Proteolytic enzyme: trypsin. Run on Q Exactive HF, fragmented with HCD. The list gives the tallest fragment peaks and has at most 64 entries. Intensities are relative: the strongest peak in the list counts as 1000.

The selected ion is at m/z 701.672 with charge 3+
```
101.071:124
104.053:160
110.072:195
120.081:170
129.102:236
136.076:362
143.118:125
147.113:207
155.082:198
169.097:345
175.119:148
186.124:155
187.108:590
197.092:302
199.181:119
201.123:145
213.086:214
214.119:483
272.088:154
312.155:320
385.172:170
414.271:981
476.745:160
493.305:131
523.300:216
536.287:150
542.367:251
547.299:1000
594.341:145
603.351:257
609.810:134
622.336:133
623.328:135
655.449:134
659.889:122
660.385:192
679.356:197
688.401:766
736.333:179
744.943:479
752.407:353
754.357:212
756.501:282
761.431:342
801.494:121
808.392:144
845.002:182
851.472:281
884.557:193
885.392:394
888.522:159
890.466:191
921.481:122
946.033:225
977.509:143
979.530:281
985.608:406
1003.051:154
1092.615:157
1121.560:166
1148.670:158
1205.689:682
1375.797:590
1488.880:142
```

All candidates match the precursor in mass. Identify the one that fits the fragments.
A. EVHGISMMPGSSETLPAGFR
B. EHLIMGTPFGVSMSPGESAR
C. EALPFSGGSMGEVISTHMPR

Answer: A (EVHGISMMPGSSETLPAGFR).

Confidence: firm, 99%
Peaks accounted for: 104.053 [immonium M], 110.072 [immonium H], 120.081 [immonium F], 175.119 [y1], 201.123 [a2], 536.287 [b5], 547.299 [y5], 609.810 [y12^2+], 660.385 [y6], 754.357 [b7], 761.431 [y7], 885.392 [b8], 890.466 [y8], 977.509 [y9], 1121.560 [y11]